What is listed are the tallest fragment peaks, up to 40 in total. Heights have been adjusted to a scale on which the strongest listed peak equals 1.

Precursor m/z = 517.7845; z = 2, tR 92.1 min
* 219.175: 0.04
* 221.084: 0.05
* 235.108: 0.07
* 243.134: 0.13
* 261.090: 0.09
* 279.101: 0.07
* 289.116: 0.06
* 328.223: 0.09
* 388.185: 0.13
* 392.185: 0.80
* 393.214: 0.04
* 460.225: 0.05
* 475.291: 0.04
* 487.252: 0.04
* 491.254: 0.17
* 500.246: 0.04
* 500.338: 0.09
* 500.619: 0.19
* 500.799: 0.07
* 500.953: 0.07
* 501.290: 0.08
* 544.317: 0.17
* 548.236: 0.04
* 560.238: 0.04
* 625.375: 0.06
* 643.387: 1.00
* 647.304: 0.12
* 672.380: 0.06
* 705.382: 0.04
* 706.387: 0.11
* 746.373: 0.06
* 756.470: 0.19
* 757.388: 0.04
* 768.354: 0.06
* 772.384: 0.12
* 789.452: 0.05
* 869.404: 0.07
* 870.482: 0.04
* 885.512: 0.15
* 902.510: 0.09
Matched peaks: {"int(IE)": 243.134, "y_2-H2O+": 261.090, "y_2+": 279.101, "y_3+": 392.185, "y_4+": 491.254, "b_5+": 544.317, "b_6-H2O+": 625.375, "b_6+": 643.387, "b_7+": 756.470, "b_8+": 885.512}
Interpretation: VLMSLVIEM [almost certain, 99%]
Elemental formula: C46H83N9O13S2; Theoretical neutral mass: 1033.5552 Da; Precursor error: -0.7 ppm; Intensity explained: 58%; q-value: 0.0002; Species: Homo sapiens; Observed mass: 1033.554 Da

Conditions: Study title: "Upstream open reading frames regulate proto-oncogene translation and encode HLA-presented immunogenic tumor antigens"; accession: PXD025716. The sample was prepared from Homo sapiens. Conditions of this sample: material: CD34-enriched hematopoietic progenitor cells from mobilized blood; clinical group: benign (no hematological malignancy); extract: HLA class I peptides (W6/32 immunoaffinity); method: nano-LC-MS/MS, Orbitrap Fusion Lumos, CID, positive. There was no protease digestion in this experiment. For these spectra the fragmentation method was CID.